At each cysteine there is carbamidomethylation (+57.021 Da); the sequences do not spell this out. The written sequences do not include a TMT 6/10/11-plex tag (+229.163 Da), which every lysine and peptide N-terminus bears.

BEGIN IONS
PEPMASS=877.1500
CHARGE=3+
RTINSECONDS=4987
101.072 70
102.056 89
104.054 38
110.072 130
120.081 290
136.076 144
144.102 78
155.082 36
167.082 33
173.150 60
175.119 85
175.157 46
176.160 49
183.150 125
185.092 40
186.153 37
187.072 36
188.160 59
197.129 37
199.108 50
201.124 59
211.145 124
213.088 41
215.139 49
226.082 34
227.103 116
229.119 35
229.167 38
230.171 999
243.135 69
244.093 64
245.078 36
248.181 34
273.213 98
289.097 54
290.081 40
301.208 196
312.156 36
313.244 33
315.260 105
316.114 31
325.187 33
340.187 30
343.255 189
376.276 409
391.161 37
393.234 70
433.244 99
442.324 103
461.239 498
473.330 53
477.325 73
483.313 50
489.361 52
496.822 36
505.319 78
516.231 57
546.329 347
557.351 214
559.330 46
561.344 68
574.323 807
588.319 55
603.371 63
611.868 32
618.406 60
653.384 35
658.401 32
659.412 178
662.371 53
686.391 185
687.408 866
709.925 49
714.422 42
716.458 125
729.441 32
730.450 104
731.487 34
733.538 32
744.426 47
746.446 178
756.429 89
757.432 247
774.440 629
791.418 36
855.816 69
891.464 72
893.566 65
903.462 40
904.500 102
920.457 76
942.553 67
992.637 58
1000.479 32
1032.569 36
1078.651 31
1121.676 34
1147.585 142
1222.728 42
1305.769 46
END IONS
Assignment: LVDEAFQDLM(ox)TEVCKK
Match confidence: 99%
Chemical formula: C107[13C]12H196N23[15N]3O35S2
Monoisotopic mass: 2628.4111 Da
Species: Mus musculus
Order not fixed by the main ion series: L9-M10
Peak identities: 376.28 y1, 733.54 y2, 893.57 y3, 992.64 y4, 496.82 y4 2+, 1121.68 y5, 561.34 y5 2+, 1222.73 y6, 611.87 y6 2+, 343.26 b1, 442.32 b2, 557.35 b3, 686.39 b4, 757.43 b5, 904.50 b6, 1032.57 b7, 1147.59 b8, 1305.77 y7-CH4SO, 315.26 a1, 658.40 a4, 729.44 a5, 855.82 precursor-CH4SO 3+, 316.11 internal DEA, 391.16 internal FQD, 101.07 immonium Q, 102.06 immonium E, 104.05 immonium M, 120.08 immonium F, 230.17 tag ion

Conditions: Sampled organism(s): Mus musculus. Sample details: material: skeletal muscle. Enzymatic digestion was performed using trypsin. Acquisition was done on Q Exactive HF.